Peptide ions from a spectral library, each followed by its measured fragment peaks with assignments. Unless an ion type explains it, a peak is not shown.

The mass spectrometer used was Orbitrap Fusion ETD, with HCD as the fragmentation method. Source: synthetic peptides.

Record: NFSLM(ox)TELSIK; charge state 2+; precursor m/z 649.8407
- 120.082, 496 Imm-F
- 129.103, 348 y1-18
- 130.087, 136 y1-17
- 147.114, 342 y1
- 173.129, 299 internal SL-28
- 201.124, 112 internal SL
- 234.125, 999 a2
- 262.120, 333 b2
- 331.141, 192 b3-18
- 347.233, 164 y3
- 460.315, 151 y4
- 690.407, 230 y6
- 773.452, 187 y7-64
- 837.441, 314 y7
- 886.536, 173 y8-64
- 950.529, 214 y8
- 973.565, 507 y9-64
- 1037.562, 571 y9
Match probability: 99%

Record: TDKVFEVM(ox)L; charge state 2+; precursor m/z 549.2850
- 120.082, 453 Imm-F
- 132.103, 262 y1
- 189.088, 178 a2
- 215.140, 564 y2-64
- 217.082, 235 b2
- 247.113, 229 internal VM(ox)
- 261.128, 154 y2-18
- 279.139, 999 y2
- 345.179, 167 b3
- 376.189, 134 internal VFE
- 378.207, 174 y3
- 426.239, 232 b4-18
- 444.248, 439 b4
- 517.286, 510 precursor-64^2+
- 590.322, 198 y5-64
- 591.315, 220 b5
- 702.347, 361 b6-18
- 720.360, 725 b6
- 791.439, 136 a7
- 801.419, 255 b7-18
- 819.430, 881 b7
- 820.421, 187 b7 iso1
- 902.469, 152 b8-64
Match probability: 99%

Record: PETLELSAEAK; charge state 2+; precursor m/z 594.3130
- 129.103, 294 y1-18
- 147.114, 188 y1
- 199.109, 829 a2
- 218.151, 382 y2
- 227.104, 855 b2
- 300.158, 312 a3
- 310.141, 119 b3-18
- 328.152, 369 b3
- 505.266, 265 y5
- 570.285, 130 b5
- 585.312, 333 precursor-18^2+
- 618.350, 257 y6
- 747.393, 391 y7
- 860.479, 363 y8
- 961.525, 999 y9
- 1090.570, 502 y10
Match probability: 99%

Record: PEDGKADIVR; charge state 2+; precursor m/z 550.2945
- 102.056, 41 Imm-E
- 175.120, 383 y1
- 186.125, 41 internal GK
- 199.109, 610 a2
- 227.104, 429 b2
- 342.131, 272 b3
- 379.731, 153 y7^2+
- 387.274, 333 y3
- 437.248, 283 y8^2+
- 492.764, 286 y9-18^2+
- 501.768, 302 y9^2+
- 527.250, 102 b5
- 541.285, 230 precursor-18^2+
- 573.340, 508 y5
- 701.433, 96 y6
- 758.457, 607 y7
- 873.485, 999 y8
- 984.521, 42 y9-18
- 1002.528, 450 y9
Match probability: 99%